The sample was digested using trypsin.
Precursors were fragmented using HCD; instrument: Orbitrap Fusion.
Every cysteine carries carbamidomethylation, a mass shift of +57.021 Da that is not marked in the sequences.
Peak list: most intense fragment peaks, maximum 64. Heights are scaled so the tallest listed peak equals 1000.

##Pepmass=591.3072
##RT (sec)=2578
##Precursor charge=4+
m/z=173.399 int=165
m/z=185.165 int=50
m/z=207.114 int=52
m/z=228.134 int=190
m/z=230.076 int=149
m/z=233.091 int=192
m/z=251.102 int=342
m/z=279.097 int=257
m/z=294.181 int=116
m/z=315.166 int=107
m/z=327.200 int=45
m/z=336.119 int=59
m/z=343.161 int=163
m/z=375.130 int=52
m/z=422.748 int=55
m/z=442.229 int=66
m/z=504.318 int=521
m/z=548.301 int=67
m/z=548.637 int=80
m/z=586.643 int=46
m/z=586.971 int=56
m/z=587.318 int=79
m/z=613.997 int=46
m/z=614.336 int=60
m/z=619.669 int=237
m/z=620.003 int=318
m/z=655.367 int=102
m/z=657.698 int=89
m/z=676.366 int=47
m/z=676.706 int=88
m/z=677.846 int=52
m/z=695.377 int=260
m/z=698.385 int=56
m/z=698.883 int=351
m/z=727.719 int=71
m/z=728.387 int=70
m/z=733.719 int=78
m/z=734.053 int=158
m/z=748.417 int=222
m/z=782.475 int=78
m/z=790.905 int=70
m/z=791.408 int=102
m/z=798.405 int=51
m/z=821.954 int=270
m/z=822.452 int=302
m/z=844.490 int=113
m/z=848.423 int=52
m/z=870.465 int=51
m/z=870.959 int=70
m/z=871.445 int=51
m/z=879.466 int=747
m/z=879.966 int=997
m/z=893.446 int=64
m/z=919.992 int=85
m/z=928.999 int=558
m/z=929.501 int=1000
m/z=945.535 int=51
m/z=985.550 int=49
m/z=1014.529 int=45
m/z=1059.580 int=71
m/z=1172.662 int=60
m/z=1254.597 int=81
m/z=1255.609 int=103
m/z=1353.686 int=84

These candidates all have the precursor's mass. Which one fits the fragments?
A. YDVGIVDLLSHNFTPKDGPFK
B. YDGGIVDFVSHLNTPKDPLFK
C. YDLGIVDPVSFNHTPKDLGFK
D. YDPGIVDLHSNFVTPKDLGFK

Candidate B, YDGGIVDFVSHLNTPKDPLFK. Compare the matched b and y ions: 4 for A, 22 for B, 4 for C and 4 for D.

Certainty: 99%
Peak labels:
929.501	y16²⁺ M+1
879.966	y15²⁺ M+1
879.466	y15²⁺
928.999	y16²⁺
504.318	y4
698.883	y12²⁺
251.102	a2
620.003	y16³⁺ M+1
822.452	y14²⁺ M+1
821.954	y14²⁺
695.377	y19³⁺
279.097	b2
619.669	y16³⁺
748.417	y13²⁺
228.134	int LN
343.161	int DGGI
734.053	y20³⁺ M+1
230.076	int DGG
294.181	y2
844.490	y7
655.367	y11²⁺
676.706	y18³⁺ M+1
919.992	y16-H2O²⁺
548.637	y14³⁺ M+1
733.719	y20³⁺
1059.580	y9
870.959	y15-NH3²⁺
548.301	y14³⁺
442.229	int TPKD
1172.662	y10
336.119	b3
698.385	int PKDPLF
422.748	y7²⁺
375.130	b4-H2O
945.535	y8
870.465	y15-H2O²⁺
985.550	y17²⁺
676.366	y18³⁺
586.643	y15³⁺
327.200	int TPK